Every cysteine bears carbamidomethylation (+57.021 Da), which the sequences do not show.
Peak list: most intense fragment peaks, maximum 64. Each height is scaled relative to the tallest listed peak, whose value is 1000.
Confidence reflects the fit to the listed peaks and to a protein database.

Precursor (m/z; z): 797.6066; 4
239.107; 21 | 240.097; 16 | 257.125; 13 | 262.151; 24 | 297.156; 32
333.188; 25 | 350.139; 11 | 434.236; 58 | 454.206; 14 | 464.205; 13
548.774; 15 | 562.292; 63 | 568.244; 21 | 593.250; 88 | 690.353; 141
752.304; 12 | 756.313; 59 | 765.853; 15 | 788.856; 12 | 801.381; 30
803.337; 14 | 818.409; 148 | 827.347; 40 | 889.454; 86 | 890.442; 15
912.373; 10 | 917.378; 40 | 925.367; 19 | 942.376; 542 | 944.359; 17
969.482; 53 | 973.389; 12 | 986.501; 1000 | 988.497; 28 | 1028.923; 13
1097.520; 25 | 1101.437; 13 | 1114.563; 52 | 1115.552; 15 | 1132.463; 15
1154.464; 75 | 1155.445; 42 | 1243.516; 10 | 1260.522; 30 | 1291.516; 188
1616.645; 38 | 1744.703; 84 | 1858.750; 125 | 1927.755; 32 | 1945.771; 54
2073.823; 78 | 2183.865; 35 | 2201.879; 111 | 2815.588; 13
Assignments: y2 +SR at 262.15; y3 +A at 333.19; y4 +T at 434.24; y5 +Q at 562.29; y6 +Q at 690.35; y7 +Q at 818.41; y8 +A at 889.45; y9 +P at 986.50; y10 +Q at 1114.56; b3 +RCF at 464.21; b4 +E at 593.25; b5 +Y at 756.31; b6 +A at 827.35; b7 +D at 942.38; b9 +PD at 1154.46; b10 +H at 1291.52; b13 +PNN at 1616.65; b14 +Q at 1744.70; b15 +N at 1858.75; b16 +S at 1945.77; b16(2+) at 973.39; b17 +Q at 2073.82; b18 +Q at 2201.88; b18(2+) at 1101.44; y7-NH3 at 801.38; y9-NH3 at 969.48; y10-NH3 at 1097.52; y10-H2O(2+) at 548.77; b16-H2O at 1927.76; b17-NH3(2+) at 1028.92; b18-H2O at 2183.87; internal-QQ at 257.13; internal-QPA at 297.16; internal-PNNQ at 454.21; internal-PNNQN at 568.24
Assignment: RCFEYADPDHPNNQNSQQPAQQQTASR
Est. probability: 0.99
Molecular formula: C130H195N45O48S; Calculated monoisotopic mass: 3186.3922 Da; Backbone bonds with an ion: 20 of 26; Protein match: Rab-GAP TBC domain-containing protein (SMACR_01360, A0A8S8ZY98); Position in protein: 821-847; Species: Sordaria macrospora

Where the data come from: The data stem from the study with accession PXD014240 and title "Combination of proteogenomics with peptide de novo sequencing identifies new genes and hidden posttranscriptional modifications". Species: Sordaria macrospora. Conditions of this sample: strain: R19027 (wild type); genotype: wild type; genome: PRJNA391581; material: mycelium; time: 7 days; medium: BMM liquid medium; method: trypsin digestion, pH 8. Digest: trypsin.